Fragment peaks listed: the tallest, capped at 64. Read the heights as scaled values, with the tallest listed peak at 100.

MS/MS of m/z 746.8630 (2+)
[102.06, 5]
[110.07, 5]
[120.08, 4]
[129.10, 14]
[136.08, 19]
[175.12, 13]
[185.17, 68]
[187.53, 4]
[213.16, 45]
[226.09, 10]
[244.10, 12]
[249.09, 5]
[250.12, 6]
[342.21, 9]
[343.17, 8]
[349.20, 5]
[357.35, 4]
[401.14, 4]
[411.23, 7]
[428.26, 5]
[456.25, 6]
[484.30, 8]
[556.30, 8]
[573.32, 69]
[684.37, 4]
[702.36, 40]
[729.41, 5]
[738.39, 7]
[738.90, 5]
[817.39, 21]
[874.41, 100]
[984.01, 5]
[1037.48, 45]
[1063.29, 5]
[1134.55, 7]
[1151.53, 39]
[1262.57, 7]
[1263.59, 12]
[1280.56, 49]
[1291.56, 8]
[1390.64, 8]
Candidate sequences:
* LVENYGDEPGMIR (confidence 0.99)
Modifications: none | Intensity explained: 81% | Bonds covered: 8 of 12 | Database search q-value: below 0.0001 | Order not fixed by the main ion series: L1-V2, P9-I12
Identified fragments: 102.06 (imm E) | 136.08 (imm Y) | 175.12 (y1) | 185.17 (a2) | 213.16 (b2) | 226.09 (int. EN-H2O) | 244.10 (int. EN) | 342.21 (b3) | 343.17 (int. VEN) | 456.25 (b4) | 556.30 (y5-NH3) | 573.32 (y5) | 702.36 (y6) | 817.39 (y7) | 874.41 (y8) | 1037.48 (y9) | 1151.53 (y10) | 1262.57 (y11-H2O) | 1280.56 (y11)

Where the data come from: Conditions of this sample: material: cells; genotype: wild type; treatment: electron donor: ethanol; dose: 20 mM; medium: sulfate basal medium with cobalt and vitamin B12; time: mid-exponential phase. Proteolytic enzyme: trypsin. Acquisition: HCD on Orbitrap Exploris 480.